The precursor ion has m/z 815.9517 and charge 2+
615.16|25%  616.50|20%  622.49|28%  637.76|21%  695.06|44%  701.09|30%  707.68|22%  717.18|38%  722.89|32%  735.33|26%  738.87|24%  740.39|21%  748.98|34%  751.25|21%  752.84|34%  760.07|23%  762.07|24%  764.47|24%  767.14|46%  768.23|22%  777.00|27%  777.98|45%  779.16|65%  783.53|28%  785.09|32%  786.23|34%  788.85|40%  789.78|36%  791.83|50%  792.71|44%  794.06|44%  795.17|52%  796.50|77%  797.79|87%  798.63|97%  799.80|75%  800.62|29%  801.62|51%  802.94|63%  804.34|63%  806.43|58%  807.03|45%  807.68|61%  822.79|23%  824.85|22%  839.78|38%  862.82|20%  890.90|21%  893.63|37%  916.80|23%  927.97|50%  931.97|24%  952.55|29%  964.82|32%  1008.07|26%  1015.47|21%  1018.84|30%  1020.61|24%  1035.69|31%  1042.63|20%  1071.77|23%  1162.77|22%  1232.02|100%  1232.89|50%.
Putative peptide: ISAQPVAAASLGQVYR (0.90)
Modified residues: none
Precursor mass error: +3.1 ppm
Explained intensity: 8%
Bonds covered: 5 of 15
Precursor neutral mass: 1629.889 Da
Residues whose order the peaks leave open: I1-Q4, P5-V6, A9-S10, G12-R16
Ions assigned: 616.50 y_12 2+, 622.49 y_5, 735.33 y_6, 807.03 parent-H2O 2+, 893.63 y_8, 1035.69 y_10

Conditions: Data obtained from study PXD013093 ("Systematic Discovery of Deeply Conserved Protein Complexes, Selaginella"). Sample organism: Selaginella moellendorffii. The sample: run type: fraction series; material: green tissue; extract: native protein extract, size exclusion chromatography; fraction: SEC fraction 04. Protease used: trypsin. MS instrument: Orbitrap Fusion Lumos. Fragment tolerance: 0.5 m/z.